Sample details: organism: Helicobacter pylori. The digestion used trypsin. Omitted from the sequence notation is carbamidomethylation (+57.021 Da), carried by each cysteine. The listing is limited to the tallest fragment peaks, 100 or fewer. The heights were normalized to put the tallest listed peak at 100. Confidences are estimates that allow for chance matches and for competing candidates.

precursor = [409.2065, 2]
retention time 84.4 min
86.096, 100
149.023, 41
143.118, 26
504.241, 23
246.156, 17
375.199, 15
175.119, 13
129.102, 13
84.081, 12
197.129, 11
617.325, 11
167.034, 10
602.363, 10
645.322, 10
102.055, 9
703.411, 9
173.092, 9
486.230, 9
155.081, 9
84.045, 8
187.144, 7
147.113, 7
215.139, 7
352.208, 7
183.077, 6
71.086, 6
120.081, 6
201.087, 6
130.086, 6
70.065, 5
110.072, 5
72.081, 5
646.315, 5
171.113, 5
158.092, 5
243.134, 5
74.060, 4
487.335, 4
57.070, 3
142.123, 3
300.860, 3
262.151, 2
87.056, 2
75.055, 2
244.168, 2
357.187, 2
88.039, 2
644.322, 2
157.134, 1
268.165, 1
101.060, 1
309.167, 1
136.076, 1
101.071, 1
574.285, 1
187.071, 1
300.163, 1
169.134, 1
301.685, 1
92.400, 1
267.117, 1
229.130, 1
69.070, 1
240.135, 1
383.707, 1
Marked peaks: y1 = 175.119 | y2 = 246.156 | y3 = 375.199 | y4 = 504.241 | y5 = 617.325 | y5++ = 309.167 | b2 = 201.087 | y1-NH3 = 158.092 | y2-NH3 = 229.130 | y3-H2O = 357.187 | y4-H2O = 486.230 | y5-H2O++ = 300.163 | b2-H2O = 183.077 | a1 = 102.055 | a2 = 173.092 | internal LE-CO = 215.139 | internal LE = 243.134 | Imm-E-H2O = 84.045 | Imm-L/I = 86.096
Candidate sequences:
- EALEEAR - highly likely
Modifications: none
Molecular formula: C33H56N10O14
Theoretical neutral mass: 816.3977 Da
Matched intensity: 49%
Bond coverage: 5 of 6
Protein's organism: Helicobacter pylori
Precursor neutral mass: 816.398 Da
Stretches of unproven order: E1-A2